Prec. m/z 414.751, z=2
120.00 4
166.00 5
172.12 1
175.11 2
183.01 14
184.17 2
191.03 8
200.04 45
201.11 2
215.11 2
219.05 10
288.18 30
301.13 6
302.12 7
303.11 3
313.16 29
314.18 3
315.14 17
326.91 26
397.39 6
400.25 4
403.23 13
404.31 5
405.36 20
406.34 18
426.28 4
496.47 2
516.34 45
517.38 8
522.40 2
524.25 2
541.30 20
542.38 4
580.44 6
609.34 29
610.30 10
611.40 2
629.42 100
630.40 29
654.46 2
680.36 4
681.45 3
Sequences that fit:
* AQLLDIR (prob. 99%)
Mods: none; Elemental formula: C36H65N11O11; Theoretical neutral mass: 827.4865 Da; Share of listed intensity explained: 67%; Residues the ladder does not order: A1-Q2
Peak assignments:
120.00 4 "?"
166.00 5 "?"
172.12 1 "a2+"
175.11 2 "y1+"
183.01 14 "b2-NH3+"
184.17 2 "?"
191.03 8 "?"
200.04 45 "b2+"
201.11 2 "?"
215.11 2 "?"
219.05 10 "?"
288.18 30 "y2+"
301.13 6 "?"
302.12 7 "?"
303.11 3 "?"
313.16 29 "b3+"
314.18 3 "?"
315.14 17 "y5++"
326.91 26 "?"
397.39 6 "?"
400.25 4 "?"
403.23 13 "y3+"
404.31 5 "y3+ iso1"
405.36 20 "?"
406.34 18 "?"
426.28 4 "b4+"
496.47 2 "?"
516.34 45 "y4+"
517.38 8 "y4+ iso1"
522.40 2 "?"
524.25 2 "b5-NH3+"
541.30 20 "b5+"
542.38 4 "b5+ iso1"
580.44 6 "?"
609.34 29 "?"
610.30 10 "?"
611.40 2 "?"
629.42 100 "y5+"
630.40 29 "y5+ iso1"
654.46 2 "b6+"
680.36 4 "?"
681.45 3 "?"

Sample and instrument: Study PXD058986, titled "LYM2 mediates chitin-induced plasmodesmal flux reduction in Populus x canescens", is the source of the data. The sample comes from Populus tremula x Populus alba. Sample conditions: strain: INRA 717-1B4; material: leaf; extract: chitin bead affinity pull-down, SDS-PAGE gel slice in-gel tryptic digest. Digested with trypsin. Data were collected on LTQ Orbitrap Velos. Low-resolution MS/MS; allow 0.5 m/z on fragment masses.